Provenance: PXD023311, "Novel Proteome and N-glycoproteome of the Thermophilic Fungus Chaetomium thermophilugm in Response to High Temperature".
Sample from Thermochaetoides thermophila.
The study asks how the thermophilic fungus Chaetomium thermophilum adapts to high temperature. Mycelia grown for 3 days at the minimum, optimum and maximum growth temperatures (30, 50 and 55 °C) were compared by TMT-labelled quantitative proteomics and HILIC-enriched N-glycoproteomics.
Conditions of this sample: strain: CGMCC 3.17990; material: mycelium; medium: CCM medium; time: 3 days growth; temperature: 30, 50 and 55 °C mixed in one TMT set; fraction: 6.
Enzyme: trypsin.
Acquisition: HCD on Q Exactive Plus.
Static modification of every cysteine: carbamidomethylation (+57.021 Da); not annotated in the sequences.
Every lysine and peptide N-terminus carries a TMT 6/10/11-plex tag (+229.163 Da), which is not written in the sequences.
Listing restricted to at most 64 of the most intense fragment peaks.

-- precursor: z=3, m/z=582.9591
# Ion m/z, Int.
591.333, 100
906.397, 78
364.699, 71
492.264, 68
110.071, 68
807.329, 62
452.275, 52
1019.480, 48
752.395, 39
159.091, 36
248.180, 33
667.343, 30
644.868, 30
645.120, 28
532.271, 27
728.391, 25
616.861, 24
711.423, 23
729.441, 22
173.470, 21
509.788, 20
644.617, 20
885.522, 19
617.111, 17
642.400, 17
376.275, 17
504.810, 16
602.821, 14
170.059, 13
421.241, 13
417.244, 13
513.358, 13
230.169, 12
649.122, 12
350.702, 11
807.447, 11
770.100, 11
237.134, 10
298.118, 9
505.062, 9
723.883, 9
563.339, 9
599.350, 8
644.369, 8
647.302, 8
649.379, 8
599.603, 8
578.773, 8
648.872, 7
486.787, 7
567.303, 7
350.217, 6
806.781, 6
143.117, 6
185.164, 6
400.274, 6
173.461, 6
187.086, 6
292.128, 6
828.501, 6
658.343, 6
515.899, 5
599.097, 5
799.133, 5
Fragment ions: 591.333 b3, 906.397 y7, 364.699 b4²⁺, 492.264 b2, 110.071 H immonium, 807.329 y6, 1019.480 y8, 532.271 y4, 728.391 b4, 421.241 b5²⁺, 417.244 y3, 230.169 tag ion, 237.134 internal VH, 563.339 a3, 647.302 y5, 578.773 y9²⁺, 350.217 internal VHL
Candidate: FDVHLVCDDRLE - 0.99
Mods: only the fixed ones | Elemental formula: C73[13C]4H120N19[15N]O24S | Explained intensity: 47% | Bond coverage: 8 of 11 | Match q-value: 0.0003 | Taxon: Chaetomium thermophilum